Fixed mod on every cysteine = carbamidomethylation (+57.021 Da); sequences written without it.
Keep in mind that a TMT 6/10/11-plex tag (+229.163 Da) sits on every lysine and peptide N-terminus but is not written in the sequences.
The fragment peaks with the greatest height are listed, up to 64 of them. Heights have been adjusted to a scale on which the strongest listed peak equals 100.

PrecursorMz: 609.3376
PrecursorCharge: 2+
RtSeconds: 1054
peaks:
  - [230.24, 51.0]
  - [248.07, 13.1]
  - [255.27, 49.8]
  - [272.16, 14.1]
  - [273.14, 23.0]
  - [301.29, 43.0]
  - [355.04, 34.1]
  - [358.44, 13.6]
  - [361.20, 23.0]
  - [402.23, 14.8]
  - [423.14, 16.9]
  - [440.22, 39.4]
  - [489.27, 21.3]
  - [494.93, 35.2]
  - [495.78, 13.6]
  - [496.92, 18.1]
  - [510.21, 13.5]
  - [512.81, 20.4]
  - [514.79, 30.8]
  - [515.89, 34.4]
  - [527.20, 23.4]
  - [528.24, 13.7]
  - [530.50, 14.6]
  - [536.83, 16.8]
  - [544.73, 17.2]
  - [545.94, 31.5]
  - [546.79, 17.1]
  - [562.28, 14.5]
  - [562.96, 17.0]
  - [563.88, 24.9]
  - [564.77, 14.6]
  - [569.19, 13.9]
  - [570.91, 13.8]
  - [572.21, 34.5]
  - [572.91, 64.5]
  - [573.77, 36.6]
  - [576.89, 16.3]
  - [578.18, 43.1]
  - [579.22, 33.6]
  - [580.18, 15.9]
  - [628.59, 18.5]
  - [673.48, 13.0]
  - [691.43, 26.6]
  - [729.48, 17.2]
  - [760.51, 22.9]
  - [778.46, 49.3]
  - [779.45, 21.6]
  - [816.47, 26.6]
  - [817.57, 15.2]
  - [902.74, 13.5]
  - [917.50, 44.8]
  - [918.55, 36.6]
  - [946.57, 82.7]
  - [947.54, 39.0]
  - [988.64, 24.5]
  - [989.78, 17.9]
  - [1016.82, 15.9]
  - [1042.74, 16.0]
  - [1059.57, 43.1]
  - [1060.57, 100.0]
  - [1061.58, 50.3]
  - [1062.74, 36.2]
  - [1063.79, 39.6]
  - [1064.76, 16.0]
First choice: ATSTTSPAPR
Conf.: firm, 99%
Modifications: only the fixed ones
Calculated mass: 1216.6615 Da
Matched intensity: 29%
Bonds covered: 6 of 9
Ions assigned: 272.16 y(2); 440.22 y(4); 527.20 y(5); 729.48 y(7); 816.47 y(8); 917.50 y(9); 301.29 b(1); 402.23 b(2); 489.27 b(3); 691.43 b(5); 778.46 b(6); 946.57 b(8); 673.48 b(5)-18; 760.51 b(6)-18; 779.45 b(6) M+1; 817.57 y(8) M+1; 947.54 b(8) M+1

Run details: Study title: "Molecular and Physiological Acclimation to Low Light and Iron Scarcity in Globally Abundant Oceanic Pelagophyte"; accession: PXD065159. The sample was obtained from Pelagomonas calceolata. Experimental condition: strain: CCMP1756; material: cells; medium: Aquil synthetic seawater; mixed conditions: iron replete, deplete and resupply at high and low light, day and night, plus pooled reference; fraction: 3. Protease used: trypsin. Fragmentation was carried out by CID, with LTQ Orbitrap Velos as the instrument. Expect fragment mass errors of up to 0.5 m/z.